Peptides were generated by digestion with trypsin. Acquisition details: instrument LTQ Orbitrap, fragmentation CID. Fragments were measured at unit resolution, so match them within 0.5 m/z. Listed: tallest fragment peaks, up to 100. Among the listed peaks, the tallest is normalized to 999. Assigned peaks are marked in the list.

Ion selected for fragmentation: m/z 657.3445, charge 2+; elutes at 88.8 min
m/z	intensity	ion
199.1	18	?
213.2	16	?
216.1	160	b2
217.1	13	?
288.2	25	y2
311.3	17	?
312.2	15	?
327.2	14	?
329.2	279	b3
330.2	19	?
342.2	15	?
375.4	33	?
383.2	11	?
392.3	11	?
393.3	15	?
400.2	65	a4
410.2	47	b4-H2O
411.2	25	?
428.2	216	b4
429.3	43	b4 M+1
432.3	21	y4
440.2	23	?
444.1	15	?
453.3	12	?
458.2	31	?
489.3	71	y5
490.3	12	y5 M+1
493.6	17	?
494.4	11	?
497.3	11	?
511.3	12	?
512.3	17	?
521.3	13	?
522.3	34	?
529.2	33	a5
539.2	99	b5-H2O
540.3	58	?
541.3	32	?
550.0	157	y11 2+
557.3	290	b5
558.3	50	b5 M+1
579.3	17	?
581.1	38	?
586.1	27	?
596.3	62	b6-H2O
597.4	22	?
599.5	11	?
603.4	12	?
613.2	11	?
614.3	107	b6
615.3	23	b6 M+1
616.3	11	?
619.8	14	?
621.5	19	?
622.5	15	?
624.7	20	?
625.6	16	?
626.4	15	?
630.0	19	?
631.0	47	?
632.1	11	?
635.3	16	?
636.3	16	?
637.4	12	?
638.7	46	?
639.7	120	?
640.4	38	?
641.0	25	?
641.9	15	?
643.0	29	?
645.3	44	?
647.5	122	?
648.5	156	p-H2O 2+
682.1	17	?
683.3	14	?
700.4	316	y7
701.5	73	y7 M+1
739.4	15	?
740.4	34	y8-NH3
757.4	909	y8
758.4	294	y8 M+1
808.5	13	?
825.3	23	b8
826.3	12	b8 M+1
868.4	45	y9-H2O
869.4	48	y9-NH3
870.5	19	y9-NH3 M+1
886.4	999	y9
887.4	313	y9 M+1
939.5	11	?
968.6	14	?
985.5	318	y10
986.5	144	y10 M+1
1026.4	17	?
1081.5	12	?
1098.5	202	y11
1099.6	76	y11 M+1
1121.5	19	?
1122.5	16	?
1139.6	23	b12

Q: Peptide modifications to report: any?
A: No, none.

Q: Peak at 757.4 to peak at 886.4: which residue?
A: The difference is 129.0, which corresponds to glutamate (E), residue mass 129.0.

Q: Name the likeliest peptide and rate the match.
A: SQLVEGPNGGSIR
Confidence: secure

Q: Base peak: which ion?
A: m/z 886.4, ion y9, the last 9 residues (EGPNGGSIR), charge 1+.

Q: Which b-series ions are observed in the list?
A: b2, b3, b4, b5, b6, b8 and b12.